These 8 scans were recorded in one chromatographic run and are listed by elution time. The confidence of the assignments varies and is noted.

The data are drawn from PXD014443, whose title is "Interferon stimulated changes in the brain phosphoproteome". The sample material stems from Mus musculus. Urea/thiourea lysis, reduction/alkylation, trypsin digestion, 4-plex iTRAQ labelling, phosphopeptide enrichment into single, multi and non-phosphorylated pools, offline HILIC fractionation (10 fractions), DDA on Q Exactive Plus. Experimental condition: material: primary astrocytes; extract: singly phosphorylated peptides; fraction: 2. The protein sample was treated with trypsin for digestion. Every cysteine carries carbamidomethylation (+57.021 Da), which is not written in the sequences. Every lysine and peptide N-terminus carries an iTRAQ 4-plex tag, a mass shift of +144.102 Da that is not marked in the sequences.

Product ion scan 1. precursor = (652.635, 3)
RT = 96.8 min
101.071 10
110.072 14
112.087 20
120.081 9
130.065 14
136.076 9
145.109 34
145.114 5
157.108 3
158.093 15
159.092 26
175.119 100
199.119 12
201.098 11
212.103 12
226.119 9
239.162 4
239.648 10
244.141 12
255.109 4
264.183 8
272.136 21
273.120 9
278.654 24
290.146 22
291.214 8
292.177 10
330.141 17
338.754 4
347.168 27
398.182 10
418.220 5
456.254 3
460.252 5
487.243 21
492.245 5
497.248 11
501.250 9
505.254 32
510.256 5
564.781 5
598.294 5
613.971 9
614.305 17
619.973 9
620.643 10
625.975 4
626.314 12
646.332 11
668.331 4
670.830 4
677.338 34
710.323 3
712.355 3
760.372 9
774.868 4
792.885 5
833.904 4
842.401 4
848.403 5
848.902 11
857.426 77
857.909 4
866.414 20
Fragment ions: y1 +R at 175.119; y2 +D at 290.146; y3 +G at 347.168; y4 +I at 460.252; y5 +W at 646.332; y6 +N at 760.372; y7 +P at 857.426; y9++ +RD at 564.781; y11++ +PQ at 677.338; b1 +F at 292.177; y1-H2O at 157.108; y1-NH3 at 158.093; y2-H2O at 272.136; y2-NH3 at 273.120; y3-NH3 at 330.141; y11-H2O++ at 668.331; b3-H2O at 418.220; b4-H3PO4 at 505.254; b8-H3PO4++ at 501.250; b14-H3PO4++ at 842.401; a1 at 264.183; precursor-H3PO4+++ at 619.973; int(PN) at 212.103; int(PQ) at 226.119; int(PNW) at 398.182; int(PQRD) at 497.248; imm(Q) at 101.071; imm(R-NH3) at 112.087; imm(F) at 120.081; imm(W) at 159.092; intact tag at 145.109
First choice: FGSS[+79.9663]PQRDPNWIGDR
Conf.: possible
Close rivals: FGS[+79.9663]SPQRDPNWIGDR, possible
Same sequence; the site is what is uncertain.

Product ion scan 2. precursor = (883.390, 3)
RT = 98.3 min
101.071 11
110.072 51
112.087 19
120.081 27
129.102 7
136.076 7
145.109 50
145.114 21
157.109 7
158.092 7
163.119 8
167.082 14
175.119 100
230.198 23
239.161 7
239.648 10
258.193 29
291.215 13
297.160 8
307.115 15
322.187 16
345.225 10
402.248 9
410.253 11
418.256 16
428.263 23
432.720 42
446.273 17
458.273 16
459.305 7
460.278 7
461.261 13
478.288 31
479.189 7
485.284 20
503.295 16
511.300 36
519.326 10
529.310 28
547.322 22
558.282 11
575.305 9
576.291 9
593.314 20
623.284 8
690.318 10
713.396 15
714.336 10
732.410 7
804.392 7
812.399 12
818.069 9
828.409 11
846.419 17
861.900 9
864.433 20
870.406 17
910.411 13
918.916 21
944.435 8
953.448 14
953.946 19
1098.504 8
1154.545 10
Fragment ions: y1 +R at 175.119; y3 +FR at 478.288; y3++ at 239.648; y4 +D at 593.314; y4++ at 297.160; y7 +GVD at 864.433; y7++ at 432.720; y10++ +HED at 623.284; b1 +L at 258.193; b2 +S at 345.225; b3 +T at 446.273; b4 +T at 547.322; y1-H2O at 157.109; y1-NH3 at 158.092; y3-H2O at 460.278; y3-NH3 at 461.261; y4-H2O at 575.305; y4-NH3 at 576.291; y7-H2O at 846.419; y12-H3PO4++ at 714.336; y15-H3PO4++ at 870.406; b3-H2O at 428.263; b4-H2O at 529.310; b6-H3PO4 at 713.396; a1 at 230.198; a4 at 519.326; imm(H) at 110.072; imm(R-NH3) at 112.087; imm(F) at 120.081; intact tag at 145.109
First choice: LSTTPS[+79.9663]PTNS[+79.9663]LHEDGVDDFRR
Conf.: probable
Close rivals: LSTTPS[+79.9663]PT[+79.9663]NSLHEDGVDDFRR, unlikely
Same sequence; the site is what is uncertain.
Formula: C102[13C]3H168N31[15N]O44P2 | Monoisotopic mass: 2647.1438 Da | Backbone bonds with an ion: 9 of 20 | Residues the ladder does not order: P5-L11, H12-D14, G15-D17, F19-R20

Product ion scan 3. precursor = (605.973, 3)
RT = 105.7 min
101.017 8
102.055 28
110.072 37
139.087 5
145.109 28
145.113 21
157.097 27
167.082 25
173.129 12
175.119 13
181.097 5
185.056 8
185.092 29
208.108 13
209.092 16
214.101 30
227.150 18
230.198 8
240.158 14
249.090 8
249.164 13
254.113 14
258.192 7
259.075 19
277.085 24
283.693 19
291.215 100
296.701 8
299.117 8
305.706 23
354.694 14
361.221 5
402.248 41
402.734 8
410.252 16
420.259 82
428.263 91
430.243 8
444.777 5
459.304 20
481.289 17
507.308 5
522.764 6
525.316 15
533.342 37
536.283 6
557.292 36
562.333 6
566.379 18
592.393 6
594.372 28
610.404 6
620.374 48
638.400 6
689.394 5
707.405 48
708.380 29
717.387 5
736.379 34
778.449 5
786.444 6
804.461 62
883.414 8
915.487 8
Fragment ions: y1 +K at 291.215; y2 +E at 420.259; y3 +I at 533.342; y4 +S at 620.374; y5 +S at 707.405; y6 +P at 804.461; y6++ at 402.734; b1 +I at 258.192; b5 at 736.379; b6 +M[+15.9949] at 883.414; y2-H2O at 402.248; y5-H2O at 689.394; y6-H2O at 786.444; y7-H2O at 915.487; b3-H3PO4 at 428.263; b4-H3PO4 at 525.316; b5-H3PO4 at 638.400; a1 at 230.198; a5 at 708.380; int(PS-CO) at 157.097; int(PS-H2O) at 167.082; int(PS) at 185.092; int(M[+15.9949]E-CO) at 249.090; int(M[+15.9949]E-H2O) at 259.075; int(M[+15.9949]E) at 277.085; imm(E) at 102.055; intact tag at 145.109
First choice: ITS[+79.9663]PLM[+15.9949]EPSSIEK
Conf.: probable
Close rivals: IT[+79.9663]SPLM[+15.9949]EPSSIEK, unlikely
Same sequence; the site is what is uncertain.
Formula: C70[13C]6H131N16[15N]2O28PS | Monoisotopic mass: 1814.8981 Da | Backbone bonds with an ion: 9 of 12 | Residues the ladder does not order: T2-L5

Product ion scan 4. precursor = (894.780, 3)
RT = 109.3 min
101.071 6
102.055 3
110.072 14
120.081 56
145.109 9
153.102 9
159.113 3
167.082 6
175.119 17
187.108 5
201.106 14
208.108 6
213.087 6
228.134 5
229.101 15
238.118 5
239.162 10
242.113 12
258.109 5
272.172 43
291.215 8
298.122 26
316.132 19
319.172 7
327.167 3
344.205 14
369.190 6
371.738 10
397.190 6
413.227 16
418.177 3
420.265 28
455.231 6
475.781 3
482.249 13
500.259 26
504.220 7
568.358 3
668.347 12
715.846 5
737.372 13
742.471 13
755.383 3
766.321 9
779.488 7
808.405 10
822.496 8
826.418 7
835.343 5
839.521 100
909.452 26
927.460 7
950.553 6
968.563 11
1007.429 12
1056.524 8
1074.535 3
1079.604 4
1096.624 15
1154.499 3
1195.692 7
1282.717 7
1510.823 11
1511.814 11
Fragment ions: y1 +R at 175.119; y2 +P at 272.172; y5 +PTK at 742.471; y5++ at 371.738; y6 +P at 839.521; y6++ at 420.265; y7 +E at 968.563; y8 +Q at 1096.624; y9 +V at 1195.692; y10 +S at 1282.717; y12 +PM at 1510.823; b2 +AQ at 344.205; b6 at 766.321; y6-NH3 at 822.496; y7-H2O at 950.553; y7-H2O++ at 475.781; y8-NH3 at 1079.604; b3-H3PO4 at 413.227; b4-H3PO4 at 500.259; b6-H3PO4 at 668.347; b7-H3PO4 at 755.383; b7-H2O at 835.343; b8-H3PO4 at 826.418; b9-H3PO4 at 927.460; b9-H2O at 1007.429; b10-H3PO4 at 1074.535; b10-H2O at 1154.499; int(SV-CO) at 159.113; int(SV) at 187.108; int(PM-CO) at 201.106; int(VQ) at 228.134; int(PM) at 229.101; int(QE) at 258.109; int(PMS-H2O) at 298.122; int(PMS) at 316.132; int(PASA) at 327.167; int(PPTK) at 568.358; imm(Q) at 101.071; imm(E) at 102.055; imm(F) at 120.081; intact tag at 145.109; y12 isotope at 1511.814
First choice: AQS[+79.9663]SPASATFPMSVQEPPTKPR
Conf.: possible
Close rivals: AQSS[+79.9663]PASATFPMSVQEPPTKPR, possible
Same sequence; the site is what is uncertain.

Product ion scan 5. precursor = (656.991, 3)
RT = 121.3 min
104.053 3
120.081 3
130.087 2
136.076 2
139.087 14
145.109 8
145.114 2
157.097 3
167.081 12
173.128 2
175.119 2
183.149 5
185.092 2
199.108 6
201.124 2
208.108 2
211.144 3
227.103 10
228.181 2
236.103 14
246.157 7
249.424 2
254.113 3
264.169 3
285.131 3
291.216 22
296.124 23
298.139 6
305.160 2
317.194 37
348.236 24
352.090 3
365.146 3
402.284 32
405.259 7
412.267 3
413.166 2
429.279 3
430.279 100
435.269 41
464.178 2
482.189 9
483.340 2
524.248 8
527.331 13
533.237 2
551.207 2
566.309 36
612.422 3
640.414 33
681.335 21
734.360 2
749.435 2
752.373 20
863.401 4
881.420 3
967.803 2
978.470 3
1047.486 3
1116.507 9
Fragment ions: y1 +K at 291.216; y2 +G at 348.236; y3 +S at 435.269; y4 +M at 566.309; y5 +D at 681.335; y6 +A at 752.373; y7 +E at 881.420; y8 +P at 978.470; b1 +T at 246.157; b2 +A at 317.194; b3 +I at 430.279; b4 +P at 527.331; b5 +L at 640.414; y6-H2O at 734.360; y7-H2O at 863.401; y9-H3PO4 at 1047.486; y9-H3PO4++ at 524.248; b3-H2O at 412.267; a3 at 402.284; a5 at 612.422; int(PS-CO) at 157.097; int(PS-H2O) at 167.081; int(IP-CO) at 183.149; int(PS) at 185.092; int(PE-CO) at 199.108; int(IP) at 211.144; int(PE) at 227.103; int(PEA) at 298.139; int(PSS[+79.9663]) at 352.090; int(PEAD) at 413.166; imm(M) at 104.053; intact tag at 145.109
First choice: TAIPLPSS[+79.9663]PEADMSGK
Conf.: probable
Formula: C76[13C]6H138N19[15N]2O30PS | Monoisotopic mass: 1967.9519 Da | Backbone bonds with an ion: 13 of 15 | Residues the ladder does not order: P6-S8

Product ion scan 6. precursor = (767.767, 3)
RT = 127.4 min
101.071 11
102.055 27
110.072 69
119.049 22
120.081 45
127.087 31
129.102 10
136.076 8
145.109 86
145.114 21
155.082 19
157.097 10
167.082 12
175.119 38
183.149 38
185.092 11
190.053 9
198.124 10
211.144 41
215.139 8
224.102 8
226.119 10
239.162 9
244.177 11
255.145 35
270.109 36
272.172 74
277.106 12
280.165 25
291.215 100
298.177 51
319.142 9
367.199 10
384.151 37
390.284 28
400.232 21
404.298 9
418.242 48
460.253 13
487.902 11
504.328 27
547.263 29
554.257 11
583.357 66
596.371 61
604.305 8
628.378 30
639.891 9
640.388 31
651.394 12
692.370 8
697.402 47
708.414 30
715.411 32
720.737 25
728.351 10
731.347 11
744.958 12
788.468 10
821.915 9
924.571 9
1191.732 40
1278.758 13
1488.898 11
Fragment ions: y1 +R at 175.119; y2 +P at 272.172; y5 +PTI at 583.357; b1 +V at 244.177; b3 +SS at 418.242; b5 +PL at 628.378; b6 +S at 715.411; y2-NH3 at 255.145; y7-H3PO4 at 924.571; y10-H3PO4 at 1191.732; y10-H3PO4++ at 596.371; y11-H3PO4 at 1278.758; y11-H3PO4++ at 639.891; y13-H3PO4 at 1488.898; y13-H3PO4++ at 744.958; y14-H3PO4++ at 788.468; b3-H2O at 400.232; b6-H2O at 697.402; int(SPL-H2O) at 280.165; int(SPL) at 298.177; intact tag at 145.109
First choice: VSSPLSPLSPGIKS[+79.9663]PTIPR
Conf.: confident
Formula: C95[13C]6H174N25[15N]2O31P | Monoisotopic mass: 2300.2749 Da | Backbone bonds with an ion: 7 of 18 | Residues the ladder does not order: P4-L5, P7-S14, P15-I17

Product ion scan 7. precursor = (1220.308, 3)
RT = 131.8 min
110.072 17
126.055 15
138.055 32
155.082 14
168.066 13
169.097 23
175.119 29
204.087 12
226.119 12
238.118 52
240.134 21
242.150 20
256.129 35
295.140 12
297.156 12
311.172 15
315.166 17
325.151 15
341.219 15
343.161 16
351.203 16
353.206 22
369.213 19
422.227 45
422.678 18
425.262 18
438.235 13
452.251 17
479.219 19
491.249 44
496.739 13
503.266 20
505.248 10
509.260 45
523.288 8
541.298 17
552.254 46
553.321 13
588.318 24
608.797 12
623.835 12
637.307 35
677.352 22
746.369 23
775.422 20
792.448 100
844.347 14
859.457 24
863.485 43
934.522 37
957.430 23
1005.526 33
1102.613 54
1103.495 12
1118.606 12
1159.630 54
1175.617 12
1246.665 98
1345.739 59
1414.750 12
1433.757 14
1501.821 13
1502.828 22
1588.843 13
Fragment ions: y1 +R at 175.119; y3 +HL at 425.262; y4 +Q at 553.321; y7 +PAA at 792.448; y8 +A at 863.485; y9 +A at 934.522; y11 +PA at 1102.613; y12 +G at 1159.630; y13 +S at 1246.665; y13++ at 623.835; y14 +V at 1345.739; y16 +GV at 1501.821; y17 +S at 1588.843; b2 +AH at 353.206; b9 at 1103.495; b9++ at 552.254; b10++ +L at 608.797; b11++ +G at 637.307; y7-NH3 at 775.422; b3-H2O at 422.227; b4-H3PO4 at 509.260; b6-H3PO4 at 677.352; b7-H2O at 844.347; b7-H2O++ at 422.678; b8-H2O at 957.430; b8-H2O++ at 479.219; b9-H3PO4 at 1005.526; b9-H3PO4++ at 503.266; b10-H3PO4 at 1118.606; b11-H3PO4++ at 588.318; b31-H3PO4++ at 1433.757; int(PG) at 155.082; int(PA) at 169.097; int(GPA) at 226.119; int(PAS-H2O) at 238.118; int(PAA) at 240.134; int(LQ) at 242.150; int(PAS) at 256.129; int(GPAA) at 297.156; int(PAAA) at 311.172; int(GAVS) at 315.166; int(LGAV) at 341.219; int(SPGT) at 343.161; int(PASL) at 369.213; int(PAAQH) at 505.248; int(PGTLTA) at 541.298; imm(H) at 110.072; y16 isotope at 1502.828
First choice: AHSS[+79.9663]PASLQLGAVSPGTLTASGVVSGPAAAPAAQHLR
Conf.: possible
Close rivals: AHS[+79.9663]SPASLQLGAVSPGTLTASGVVSGPAAAPAAQHLR, unlikely
Same sequence; the site is what is uncertain.

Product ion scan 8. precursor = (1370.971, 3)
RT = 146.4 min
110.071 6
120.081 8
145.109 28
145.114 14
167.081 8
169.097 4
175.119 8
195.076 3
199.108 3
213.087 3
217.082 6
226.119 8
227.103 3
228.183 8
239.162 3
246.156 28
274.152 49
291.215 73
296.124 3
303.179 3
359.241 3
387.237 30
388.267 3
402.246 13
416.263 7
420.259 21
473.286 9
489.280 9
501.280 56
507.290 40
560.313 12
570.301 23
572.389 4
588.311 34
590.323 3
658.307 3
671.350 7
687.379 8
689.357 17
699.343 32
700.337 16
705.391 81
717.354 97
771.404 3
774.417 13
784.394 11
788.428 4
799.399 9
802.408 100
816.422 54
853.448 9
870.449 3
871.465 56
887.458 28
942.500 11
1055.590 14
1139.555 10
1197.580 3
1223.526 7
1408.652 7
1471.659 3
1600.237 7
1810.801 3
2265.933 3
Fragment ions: y1 +K at 291.215; y2 +E at 420.259; y3 +S at 507.290; y5 +PT at 705.391; b1 +E at 274.152; b2 +L at 387.237; b3 +N at 501.280; b4 +S at 588.311; b5 +E at 717.354; b6 +V at 816.422; b7 +A at 887.458; y2-H2O at 402.246; y3-H2O at 489.280; y4-H2O at 590.323; y5-H2O at 687.379; y6-H3PO4 at 774.417; y7-H3PO4 at 871.465; y8-H3PO4 at 942.500; y9-H3PO4 at 1055.590; y19-H3PO4++ at 1139.555; b4-H2O at 570.301; b5-H2O at 699.343; b6-NH3 at 799.399; a1 at 246.156; a2 at 359.241; a3 at 473.286; a4 at 560.313; a5 at 689.357; a6 at 788.428; int(AP) at 169.097; int(PT) at 199.108; int(SE) at 217.082; int(PQ) at 226.119; imm(F) at 120.081; intact tag at 145.109
First choice: ELNSEVASETESTVDSEFSRPQFEDLAPS[+79.9663]PTSEK
Conf.: probable
Formula: C166[13C]6H269N42[15N]2O70P | Monoisotopic mass: 4109.8722 Da | Backbone bonds with an ion: 11 of 33 | Residues the ladder does not order: S8-S29, P30-T31